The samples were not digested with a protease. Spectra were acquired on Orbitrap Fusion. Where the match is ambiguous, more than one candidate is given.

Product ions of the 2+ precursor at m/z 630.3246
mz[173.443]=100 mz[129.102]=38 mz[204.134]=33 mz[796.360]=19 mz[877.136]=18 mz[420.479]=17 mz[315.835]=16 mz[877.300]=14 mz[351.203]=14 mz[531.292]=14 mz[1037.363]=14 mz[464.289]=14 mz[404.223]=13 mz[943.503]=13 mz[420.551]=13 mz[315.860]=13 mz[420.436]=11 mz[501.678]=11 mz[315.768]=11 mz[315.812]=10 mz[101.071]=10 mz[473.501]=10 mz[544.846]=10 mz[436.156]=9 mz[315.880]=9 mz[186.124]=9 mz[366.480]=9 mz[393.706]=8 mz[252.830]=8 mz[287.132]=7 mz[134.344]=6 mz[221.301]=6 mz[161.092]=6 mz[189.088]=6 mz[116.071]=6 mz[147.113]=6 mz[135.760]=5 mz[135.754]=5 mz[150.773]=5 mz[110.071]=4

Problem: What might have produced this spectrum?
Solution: STQDQHVLFGK [0.99]

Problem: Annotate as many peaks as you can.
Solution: [(129.10, "y1-H2O"), (204.13, "y2"), (796.36, "b7"), (351.20, "y3"), (464.29, "y4"), (943.50, "y8"), (101.07, "immonium Q"), (186.12, "y2-H2O"), (161.09, "a2"), (189.09, "b2"), (147.11, "y1"), (110.07, "immonium H")]

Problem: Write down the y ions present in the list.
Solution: y1, y2, y3, y4 and y8.

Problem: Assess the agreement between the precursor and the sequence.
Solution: By calculation the m/z is 630.3226, which means an error of +3.2 ppm.

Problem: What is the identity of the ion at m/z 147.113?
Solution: You are looking at y1 at m/z 147.113, which corresponds to the last residue (K), charge 1+.

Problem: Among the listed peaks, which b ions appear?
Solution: b2 and b7.